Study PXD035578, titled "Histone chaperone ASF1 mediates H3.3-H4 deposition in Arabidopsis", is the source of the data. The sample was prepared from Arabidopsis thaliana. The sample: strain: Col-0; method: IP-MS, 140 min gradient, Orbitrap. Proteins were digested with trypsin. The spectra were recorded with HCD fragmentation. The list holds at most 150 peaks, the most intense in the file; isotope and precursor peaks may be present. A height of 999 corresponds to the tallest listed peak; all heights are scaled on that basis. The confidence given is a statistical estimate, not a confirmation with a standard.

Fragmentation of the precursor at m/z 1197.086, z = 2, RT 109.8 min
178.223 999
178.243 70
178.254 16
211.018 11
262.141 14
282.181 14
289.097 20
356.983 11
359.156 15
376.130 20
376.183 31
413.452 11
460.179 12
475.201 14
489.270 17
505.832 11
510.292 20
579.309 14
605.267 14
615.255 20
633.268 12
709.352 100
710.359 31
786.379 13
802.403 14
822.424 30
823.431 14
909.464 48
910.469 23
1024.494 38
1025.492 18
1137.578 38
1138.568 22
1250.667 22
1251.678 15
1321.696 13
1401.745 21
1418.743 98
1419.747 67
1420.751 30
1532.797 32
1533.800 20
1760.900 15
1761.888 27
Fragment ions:
* 262.14 = y2+
* 282.18 = PAL internal
* 359.16 = y3-NH3+
* 376.13 = SC(cam)Q internal
* 376.18 = y3+
* 489.27 = y4+
* 510.29 = PALLD internal
* 605.27 = a6+
* 615.26 = b6-H2O+
* 633.27 = b6+
* 709.35 = y6+
* 710.36 = y6+ M+1
* 822.42 = y7+
* 823.43 = y7+ M+1
* 909.46 = y8+
* 910.47 = y8+ M+1
* 1024.49 = y9+
* 1025.49 = y9+ M+1
* 1137.58 = y10+
* 1250.67 = y11+
* 1251.68 = y11+ M+1
* 1321.70 = y12+
* 1401.75 = y13-NH3+
* 1418.74 = y13+
* 1419.75 = y13+ M+1
* 1420.75 = y13+ M+2
* 1532.80 = y14+
* 1533.80 = y14+ M+1
* 1760.90 = y16+
Interpretation: GTSC(cam)QVVENPALLDSIGYLNDK
Assignment confidence: 0.99
Close rivals: none found
Matched intensity: 40% | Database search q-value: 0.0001 | Observed mass: 2392.157 Da | Order taken from the database: G1-V6, V7-E8, G17-Y18, D21-K22